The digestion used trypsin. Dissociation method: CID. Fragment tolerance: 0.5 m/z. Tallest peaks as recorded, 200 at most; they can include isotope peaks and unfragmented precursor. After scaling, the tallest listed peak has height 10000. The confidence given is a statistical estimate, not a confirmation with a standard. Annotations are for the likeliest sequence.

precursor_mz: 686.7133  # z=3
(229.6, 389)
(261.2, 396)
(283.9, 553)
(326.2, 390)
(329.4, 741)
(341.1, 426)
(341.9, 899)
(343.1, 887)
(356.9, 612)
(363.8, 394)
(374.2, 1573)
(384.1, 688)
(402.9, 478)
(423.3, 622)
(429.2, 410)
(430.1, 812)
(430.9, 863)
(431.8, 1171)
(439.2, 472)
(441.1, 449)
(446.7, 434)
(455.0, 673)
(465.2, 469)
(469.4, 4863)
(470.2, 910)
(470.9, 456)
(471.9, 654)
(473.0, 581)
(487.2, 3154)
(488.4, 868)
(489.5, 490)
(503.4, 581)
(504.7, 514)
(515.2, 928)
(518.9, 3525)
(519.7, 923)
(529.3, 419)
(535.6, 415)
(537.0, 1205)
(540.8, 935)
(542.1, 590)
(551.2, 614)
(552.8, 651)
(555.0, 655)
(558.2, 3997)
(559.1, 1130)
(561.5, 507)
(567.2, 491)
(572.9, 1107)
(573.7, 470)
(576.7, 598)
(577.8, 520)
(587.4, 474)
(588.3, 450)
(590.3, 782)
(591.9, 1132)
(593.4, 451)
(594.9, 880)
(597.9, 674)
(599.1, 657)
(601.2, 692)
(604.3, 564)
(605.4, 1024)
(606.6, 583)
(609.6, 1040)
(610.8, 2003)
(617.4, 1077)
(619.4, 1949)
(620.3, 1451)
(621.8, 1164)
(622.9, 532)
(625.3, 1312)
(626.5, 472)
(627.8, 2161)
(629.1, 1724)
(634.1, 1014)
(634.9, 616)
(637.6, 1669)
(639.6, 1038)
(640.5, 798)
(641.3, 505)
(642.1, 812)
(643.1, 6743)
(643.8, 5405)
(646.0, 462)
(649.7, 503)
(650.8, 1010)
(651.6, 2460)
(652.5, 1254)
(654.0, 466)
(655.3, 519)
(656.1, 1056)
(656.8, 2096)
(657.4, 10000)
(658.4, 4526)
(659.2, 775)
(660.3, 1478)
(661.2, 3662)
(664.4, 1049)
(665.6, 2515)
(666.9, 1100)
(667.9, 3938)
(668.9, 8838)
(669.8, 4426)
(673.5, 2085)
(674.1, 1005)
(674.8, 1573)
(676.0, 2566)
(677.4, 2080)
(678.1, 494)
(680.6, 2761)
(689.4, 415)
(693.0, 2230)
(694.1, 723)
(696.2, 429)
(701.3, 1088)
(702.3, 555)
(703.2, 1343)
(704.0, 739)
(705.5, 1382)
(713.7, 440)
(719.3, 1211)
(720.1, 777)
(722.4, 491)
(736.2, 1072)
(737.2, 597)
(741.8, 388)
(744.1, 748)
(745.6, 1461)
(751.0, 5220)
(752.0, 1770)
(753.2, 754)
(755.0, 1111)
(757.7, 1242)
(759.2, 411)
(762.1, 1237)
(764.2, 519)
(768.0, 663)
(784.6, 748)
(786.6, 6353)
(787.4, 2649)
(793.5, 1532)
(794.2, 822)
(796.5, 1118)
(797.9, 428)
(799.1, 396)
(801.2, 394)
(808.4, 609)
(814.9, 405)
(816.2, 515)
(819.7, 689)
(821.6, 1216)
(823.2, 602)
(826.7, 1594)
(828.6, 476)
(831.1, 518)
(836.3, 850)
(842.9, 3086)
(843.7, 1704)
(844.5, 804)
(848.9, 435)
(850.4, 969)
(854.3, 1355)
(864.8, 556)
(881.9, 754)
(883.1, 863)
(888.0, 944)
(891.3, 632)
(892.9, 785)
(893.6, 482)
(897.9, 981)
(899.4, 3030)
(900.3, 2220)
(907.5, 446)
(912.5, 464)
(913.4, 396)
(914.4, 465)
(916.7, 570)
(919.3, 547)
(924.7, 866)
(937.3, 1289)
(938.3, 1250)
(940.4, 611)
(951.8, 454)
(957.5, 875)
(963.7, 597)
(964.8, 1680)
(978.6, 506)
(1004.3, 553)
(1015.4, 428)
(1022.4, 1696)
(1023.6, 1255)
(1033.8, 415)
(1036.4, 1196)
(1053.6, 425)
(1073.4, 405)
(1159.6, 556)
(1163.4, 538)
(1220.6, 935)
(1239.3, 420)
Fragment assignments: 374.2 = y3, 441.1 = b4, 469.4 = b8(2+) or y4-H2O, 487.2 = y4, 488.4 = y4 M+1, 518.9 = b9(2+), 558.2 = y5, 559.1 = y5 M+1, 657.4 = y6, 658.4 = y6 M+1, 674.8 = y12(2+), 701.3 = b12(2+), 751.0 = b13(2+), 786.6 = b14(2+), 842.9 = b15(2+), 899.4 = b16(2+), 924.7 = y16(2+), 937.3 = b8, 1022.4 = y9, 1023.6 = y9 M+1, 1036.4 = b9
Candidate: (pyro)-QVETIRNLVDSYVAIINK (99%)
Modified residues: cyclisation to pyroglutamate on the N-terminus | Precursor mass error: +1.1 ppm | Share of listed intensity explained: 25% | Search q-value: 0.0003 | Measured neutral mass: 2057.118 Da